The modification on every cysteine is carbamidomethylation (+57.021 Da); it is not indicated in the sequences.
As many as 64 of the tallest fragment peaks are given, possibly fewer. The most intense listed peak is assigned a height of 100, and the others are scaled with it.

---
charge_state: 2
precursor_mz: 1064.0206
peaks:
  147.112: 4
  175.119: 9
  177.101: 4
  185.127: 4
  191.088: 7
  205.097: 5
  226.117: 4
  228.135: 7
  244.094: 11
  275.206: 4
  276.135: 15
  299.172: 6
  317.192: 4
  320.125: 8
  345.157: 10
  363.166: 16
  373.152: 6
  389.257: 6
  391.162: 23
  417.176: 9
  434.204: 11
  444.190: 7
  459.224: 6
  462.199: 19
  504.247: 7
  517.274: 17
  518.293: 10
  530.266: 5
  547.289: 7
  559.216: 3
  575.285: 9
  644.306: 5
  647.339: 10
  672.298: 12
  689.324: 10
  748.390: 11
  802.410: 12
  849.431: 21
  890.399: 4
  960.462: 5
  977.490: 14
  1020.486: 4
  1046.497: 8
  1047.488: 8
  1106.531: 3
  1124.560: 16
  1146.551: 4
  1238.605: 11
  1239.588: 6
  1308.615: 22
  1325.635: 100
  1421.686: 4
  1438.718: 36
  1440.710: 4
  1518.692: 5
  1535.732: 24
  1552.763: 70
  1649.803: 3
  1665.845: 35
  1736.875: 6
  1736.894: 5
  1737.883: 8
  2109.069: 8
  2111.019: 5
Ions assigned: y1 147.112 | internal GF-CO 177.101 | internal AL 185.127 | internal GF 205.097 | internal LN 228.135 | b3 244.094 | y2 275.206 | internal FQ 276.135 | internal ALN 299.172 | internal DGF 320.125 | a4 363.166 | b4-H2O 373.152 | b4 391.162 | a5 434.204 | b5-H2O 444.190 | b5 462.199 | y4 518.293 | a6 547.289 | b6 575.285 | y5 647.339 | b7-NH3 672.298 | b7 689.324 | y6 748.390 | b8 802.410 | y7 849.431 | y8-NH3 960.462 | y8 977.490 | y9 1124.560 | y10 1238.605 | y11-NH3 1308.615 | y11 1325.635 | y12-NH3 1421.686 | y12 1438.718 | y13-NH3 1535.732 | y13 1552.763 | y14 1665.845 | y15 1736.875 | y15 iso1 1737.883
Peptide matches:
* ADGFALNISNFQTTEENKK (confidence 0.99)
PTMs: none
Molecular formula: C92H143N25O33
Theoretical neutral mass: 2126.0280 Da
Explained intensity: 79%
Bonds covered: 15 of 18
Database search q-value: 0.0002
Measured neutral mass: 2126.027 Da
Order taken from the database: A1-G3, E16-N17

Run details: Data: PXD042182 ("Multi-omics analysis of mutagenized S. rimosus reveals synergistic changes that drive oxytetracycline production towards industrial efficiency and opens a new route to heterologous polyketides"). Sample species: Streptomyces rimosus subsp. rimosus. The sample: material: cells. The protein sample was treated with trypsin for digestion. Instrument used: Q Exactive HF. Peaks come from MaxQuant's processed lists, in which most multiply charged fragments are given as 1+.